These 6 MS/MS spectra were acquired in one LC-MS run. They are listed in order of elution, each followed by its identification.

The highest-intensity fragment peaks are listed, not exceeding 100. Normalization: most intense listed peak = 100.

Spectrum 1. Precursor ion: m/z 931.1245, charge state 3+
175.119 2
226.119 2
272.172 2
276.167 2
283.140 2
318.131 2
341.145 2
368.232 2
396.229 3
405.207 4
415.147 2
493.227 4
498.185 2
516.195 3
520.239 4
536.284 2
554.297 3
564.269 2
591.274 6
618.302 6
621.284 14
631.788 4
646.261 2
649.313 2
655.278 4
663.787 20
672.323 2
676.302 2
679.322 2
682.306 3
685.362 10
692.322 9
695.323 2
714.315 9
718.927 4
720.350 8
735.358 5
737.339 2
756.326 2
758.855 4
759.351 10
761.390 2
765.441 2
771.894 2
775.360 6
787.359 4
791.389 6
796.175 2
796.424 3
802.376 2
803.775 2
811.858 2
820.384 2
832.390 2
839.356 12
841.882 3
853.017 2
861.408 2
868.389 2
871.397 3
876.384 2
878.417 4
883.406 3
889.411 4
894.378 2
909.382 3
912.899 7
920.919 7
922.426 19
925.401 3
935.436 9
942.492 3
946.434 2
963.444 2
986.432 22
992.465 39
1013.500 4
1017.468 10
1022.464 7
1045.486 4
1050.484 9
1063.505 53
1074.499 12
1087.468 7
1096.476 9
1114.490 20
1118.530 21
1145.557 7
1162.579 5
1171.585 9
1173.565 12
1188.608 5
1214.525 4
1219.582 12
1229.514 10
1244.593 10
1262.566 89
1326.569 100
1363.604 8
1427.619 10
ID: ASPQGIPPHASGAPSSGAGVAGGSAVGASSGDK picked at isotope +2
Confidence: 90%
Calculated mass: 2788.3376 Da
Stretches of unproven order: A1-I6, P7-A13, P14-A18, S29-K33
Fragment ions: 1063.505 is y13; 992.465 is y12; 1118.530 is y27²⁺; 621.284 is y7; 1219.582 is y15; 935.436 is y11; 1171.585 is b13; 720.350 is y8; 1145.557 is y14-NH3; 791.389 is y9; 1162.579 is y14; 493.227 is y5; 878.417 is y10; 1045.486 is y13-H2O; 554.297 is b6; 861.408 is y10-NH3; 536.284 is b6-H2O; 283.140 is int(PQG); 564.269 is y6; 226.119 is int(GAP)

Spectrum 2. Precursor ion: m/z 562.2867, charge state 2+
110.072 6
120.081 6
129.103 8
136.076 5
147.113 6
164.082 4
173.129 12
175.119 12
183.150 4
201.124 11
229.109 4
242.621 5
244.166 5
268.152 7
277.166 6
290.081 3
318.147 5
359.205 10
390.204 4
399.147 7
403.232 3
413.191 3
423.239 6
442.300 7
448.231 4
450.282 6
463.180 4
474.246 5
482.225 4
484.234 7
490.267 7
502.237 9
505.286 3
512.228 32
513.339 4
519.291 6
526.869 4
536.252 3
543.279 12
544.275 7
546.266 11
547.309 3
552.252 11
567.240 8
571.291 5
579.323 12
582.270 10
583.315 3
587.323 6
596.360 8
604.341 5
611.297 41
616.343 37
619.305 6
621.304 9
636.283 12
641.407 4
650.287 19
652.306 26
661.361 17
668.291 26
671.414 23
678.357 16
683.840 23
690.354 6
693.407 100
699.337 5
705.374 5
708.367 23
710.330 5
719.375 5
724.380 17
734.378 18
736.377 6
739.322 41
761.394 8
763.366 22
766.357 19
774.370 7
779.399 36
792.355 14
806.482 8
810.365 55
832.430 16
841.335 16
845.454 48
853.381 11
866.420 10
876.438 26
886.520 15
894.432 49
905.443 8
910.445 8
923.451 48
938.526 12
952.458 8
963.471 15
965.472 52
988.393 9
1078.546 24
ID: SILAATSW[Dioxidation]DK
Confidence: 85%
Calculated mass: 1122.5557 Da
Stretches of unproven order: S1-I2, S7-D9
Fragment ions: 810.365 is y7; 923.451 is y8; 739.322 is y6; 668.291 is y5; 792.355 is y7-H2O; 173.129 is a2; 201.124 is b2; 129.103 is y1-H2O; 567.240 is y4; 905.443 is y8-H2O; 147.113 is y1; 463.180 is y3-NH3

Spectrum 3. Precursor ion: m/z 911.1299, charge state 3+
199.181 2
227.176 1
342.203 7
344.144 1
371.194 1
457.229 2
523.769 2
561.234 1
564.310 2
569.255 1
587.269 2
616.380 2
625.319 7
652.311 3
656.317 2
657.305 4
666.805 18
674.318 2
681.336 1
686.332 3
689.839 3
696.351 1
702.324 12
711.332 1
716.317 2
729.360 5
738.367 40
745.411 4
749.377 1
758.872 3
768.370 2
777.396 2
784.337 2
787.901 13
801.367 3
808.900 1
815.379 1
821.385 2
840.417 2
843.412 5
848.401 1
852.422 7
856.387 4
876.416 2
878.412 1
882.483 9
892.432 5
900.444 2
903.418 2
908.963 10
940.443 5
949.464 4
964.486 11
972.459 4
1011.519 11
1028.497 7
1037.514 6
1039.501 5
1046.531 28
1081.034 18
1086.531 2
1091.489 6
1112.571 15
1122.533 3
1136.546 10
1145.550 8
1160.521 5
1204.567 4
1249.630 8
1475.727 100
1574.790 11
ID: LLDVESEQLEVPEHTEHEATAVVR picked at isotope +1
Confidence: 99%
Calculated mass: 2729.3508 Da
Stretches of unproven order: E7-Q8, H17-E18, A19-R24
Fragment ions: 1475.727 is y13; 738.367 is y13²⁺; 1081.034 is y19²⁺; 1112.571 is y10; 787.901 is y14²⁺; 964.486 is y17-NH3²⁺; 1574.790 is y14; 1011.519 is y9; 1136.546 is y20-H2O²⁺; 908.963 is y16²⁺; 882.483 is y8; 1249.630 is y11; 1145.550 is y20²⁺; 342.203 is b3; 852.422 is y15²⁺; 625.319 is y11²⁺; 1037.514 is y18²⁺; 843.412 is y15-H2O²⁺; 729.360 is y13-H2O²⁺; 689.839 is y12²⁺; 900.444 is y16-NH3²⁺; 199.181 is a2; 616.380 is y6; 457.229 is int(LDVE); 227.176 is b2; 344.144 is int(DVE); 371.194 is int(EQL)

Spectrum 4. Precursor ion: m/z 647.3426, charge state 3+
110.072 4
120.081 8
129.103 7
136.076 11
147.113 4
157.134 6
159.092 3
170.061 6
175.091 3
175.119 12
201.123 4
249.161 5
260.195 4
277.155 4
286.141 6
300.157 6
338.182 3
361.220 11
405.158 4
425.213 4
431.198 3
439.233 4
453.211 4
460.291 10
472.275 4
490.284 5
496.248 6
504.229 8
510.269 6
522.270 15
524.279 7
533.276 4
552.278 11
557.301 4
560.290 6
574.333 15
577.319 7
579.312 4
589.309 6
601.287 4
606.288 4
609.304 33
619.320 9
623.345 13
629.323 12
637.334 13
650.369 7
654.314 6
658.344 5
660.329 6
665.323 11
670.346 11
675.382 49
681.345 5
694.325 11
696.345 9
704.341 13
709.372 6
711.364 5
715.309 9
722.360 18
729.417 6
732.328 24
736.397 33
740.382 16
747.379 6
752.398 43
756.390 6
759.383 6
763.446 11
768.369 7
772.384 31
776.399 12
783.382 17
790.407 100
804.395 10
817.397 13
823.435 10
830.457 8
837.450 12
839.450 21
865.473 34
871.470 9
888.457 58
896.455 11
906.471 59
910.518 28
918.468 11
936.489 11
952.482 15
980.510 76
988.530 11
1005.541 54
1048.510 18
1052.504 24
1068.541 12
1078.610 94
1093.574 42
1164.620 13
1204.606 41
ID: ALDLSHVTS[Formyl]VVDTNVSVR
Confidence: 85%
Calculated mass: 1939.0011 Da
Stretches of unproven order: A1-D3, L4-H6, S16-V17
Fragment ions: 790.407 is y7; 675.382 is y6; 1204.606 is y11; 736.397 is b7; 772.384 is y7-H2O; 952.482 is b9; 574.333 is y5; 637.334 is b6; 837.450 is b8; 175.119 is y1; 988.530 is y9; 361.220 is y3; 460.291 is y4; 871.470 is y8-H2O; 619.320 is b6-H2O; 157.134 is a2; 300.157 is b3; 658.344 is y6-NH3; 110.072 is imm H; 557.301 is y5-NH3; 453.211 is int(DLSH); 425.213 is int(SHVT); 338.182 is int(LSH)

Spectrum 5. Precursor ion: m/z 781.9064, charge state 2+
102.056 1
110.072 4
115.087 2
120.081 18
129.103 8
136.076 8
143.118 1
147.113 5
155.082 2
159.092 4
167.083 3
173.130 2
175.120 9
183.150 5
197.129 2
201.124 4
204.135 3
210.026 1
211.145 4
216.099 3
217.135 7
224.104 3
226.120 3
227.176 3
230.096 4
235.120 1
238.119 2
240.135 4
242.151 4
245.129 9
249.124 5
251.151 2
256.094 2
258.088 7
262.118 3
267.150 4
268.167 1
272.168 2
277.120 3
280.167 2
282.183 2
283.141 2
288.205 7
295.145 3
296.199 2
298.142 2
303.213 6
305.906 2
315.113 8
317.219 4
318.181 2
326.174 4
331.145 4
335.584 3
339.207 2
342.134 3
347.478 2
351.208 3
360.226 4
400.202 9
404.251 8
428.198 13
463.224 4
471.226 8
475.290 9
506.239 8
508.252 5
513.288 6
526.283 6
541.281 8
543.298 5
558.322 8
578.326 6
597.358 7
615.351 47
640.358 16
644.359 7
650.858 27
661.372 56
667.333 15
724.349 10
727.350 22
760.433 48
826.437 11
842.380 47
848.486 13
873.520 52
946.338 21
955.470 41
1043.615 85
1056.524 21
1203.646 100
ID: EMPC[Carbamidomethyl]GLLVWASGIK picked at isotope +2
Confidence: 99%
Calculated mass: 1559.7840 Da
Stretches of unproven order: E1-M2, G5-L6, G12-I13
Fragment ions: 1203.646 is y11; 1043.615 is y10; 661.372 is y6; 873.520 is y8; 760.433 is y7; 650.858 is y12²⁺; 428.198 is int(PC[Carbamidomethyl]GL); 475.290 is y5; 315.113 is int(PC[Carbamidomethyl]G); 404.251 is y4; 129.103 is y1-H2O; 541.281 is int(PC[Carbamidomethyl]GLL); 147.113 is y1; 317.219 is y3; 331.145 is int(C[Carbamidomethyl]GL); 159.092 is imm W; 227.176 is int(LL); 216.099 is int(ASG); 102.056 is a1

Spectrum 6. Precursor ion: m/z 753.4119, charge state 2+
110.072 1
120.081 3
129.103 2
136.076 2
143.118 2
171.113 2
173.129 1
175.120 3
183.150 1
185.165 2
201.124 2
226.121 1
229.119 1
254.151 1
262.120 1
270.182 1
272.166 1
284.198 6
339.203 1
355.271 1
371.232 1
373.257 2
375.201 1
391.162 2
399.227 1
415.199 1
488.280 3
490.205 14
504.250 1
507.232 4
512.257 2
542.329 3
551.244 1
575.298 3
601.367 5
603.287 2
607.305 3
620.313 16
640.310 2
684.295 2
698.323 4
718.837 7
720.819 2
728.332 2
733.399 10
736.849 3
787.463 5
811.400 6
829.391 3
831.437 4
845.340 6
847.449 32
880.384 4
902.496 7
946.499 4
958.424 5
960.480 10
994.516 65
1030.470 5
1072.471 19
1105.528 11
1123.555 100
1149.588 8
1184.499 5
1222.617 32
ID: LGLVEFNILW[Dioxidation]NR
Confidence: 90%
Calculated mass: 1504.8038 Da
Stretches of unproven order: L1-G2, W10-N11
Fragment ions: 1123.555 is y8; 994.516 is y7; 1222.617 is y9; 847.449 is y6; 620.313 is y4; 490.205 is y3-NH3; 1105.528 is y8-H2O; 733.399 is y5; 284.198 is b3; 507.232 is y3; 120.081 is imm F; 175.120 is y1; 171.113 is b2; 201.124 is int(VE-CO); 143.118 is a2; 603.287 is y4-NH3; 391.162 is int(EFN); 229.119 is int(VE); 375.201 is int(FNI); 262.120 is int(FN); 399.227 is int(GLVE); 270.182 is int(GLV)

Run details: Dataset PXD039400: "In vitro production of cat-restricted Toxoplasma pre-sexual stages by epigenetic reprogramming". The study's record names Homo sapiens and Toxoplasma gondii RH. Sample details: strain: RH AP2XII-1 mAID / AP2XI-2 mAID; material: infected human foreskin fibroblast cells; genotype: AP2XII-1 and AP2XI-2 conditional double knockdown (auxin-inducible degron); treatment: indole-3-acetic acid (AP2 depletion); time: 48 h; medium: DMEM with 10% fetal bovine serum. Protease: trypsin. The mass spectrometer used for acquisition was Q Exactive HF.